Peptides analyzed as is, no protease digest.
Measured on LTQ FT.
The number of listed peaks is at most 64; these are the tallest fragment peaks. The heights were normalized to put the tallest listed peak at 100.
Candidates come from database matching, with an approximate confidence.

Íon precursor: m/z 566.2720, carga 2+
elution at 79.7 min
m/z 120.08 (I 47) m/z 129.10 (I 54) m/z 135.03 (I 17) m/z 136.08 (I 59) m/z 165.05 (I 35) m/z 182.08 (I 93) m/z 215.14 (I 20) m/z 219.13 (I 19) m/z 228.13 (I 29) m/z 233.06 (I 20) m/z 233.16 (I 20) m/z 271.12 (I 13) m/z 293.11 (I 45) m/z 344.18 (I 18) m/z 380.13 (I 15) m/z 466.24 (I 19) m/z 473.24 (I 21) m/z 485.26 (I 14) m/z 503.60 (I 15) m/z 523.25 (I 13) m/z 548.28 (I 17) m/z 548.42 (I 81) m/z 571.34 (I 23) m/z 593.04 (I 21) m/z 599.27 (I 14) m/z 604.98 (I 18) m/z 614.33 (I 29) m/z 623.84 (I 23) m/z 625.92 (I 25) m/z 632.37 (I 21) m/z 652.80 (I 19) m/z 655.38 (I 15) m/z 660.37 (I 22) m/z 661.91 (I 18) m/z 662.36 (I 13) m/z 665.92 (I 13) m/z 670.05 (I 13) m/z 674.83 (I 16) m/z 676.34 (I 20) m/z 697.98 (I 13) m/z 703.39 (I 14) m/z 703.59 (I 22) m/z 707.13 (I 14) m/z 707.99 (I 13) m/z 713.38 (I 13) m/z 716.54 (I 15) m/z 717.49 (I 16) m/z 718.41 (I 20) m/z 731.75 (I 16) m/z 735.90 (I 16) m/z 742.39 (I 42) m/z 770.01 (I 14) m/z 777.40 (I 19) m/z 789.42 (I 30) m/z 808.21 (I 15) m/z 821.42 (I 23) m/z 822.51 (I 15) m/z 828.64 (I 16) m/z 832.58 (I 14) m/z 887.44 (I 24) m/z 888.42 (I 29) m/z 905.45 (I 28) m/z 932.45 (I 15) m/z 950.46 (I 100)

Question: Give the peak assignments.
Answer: y1 at 182.08; b5 at 571.34; b6 at 718.41; b7 at 821.42; b8 at 950.46; y2-H2O at 293.11; b8-H2O at 932.45; int(TIE) at 344.18; int(FCE) at 380.13; Imm-F at 120.08; Imm-Y at 136.08

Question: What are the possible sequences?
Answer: KTIEVFCEY [0.95]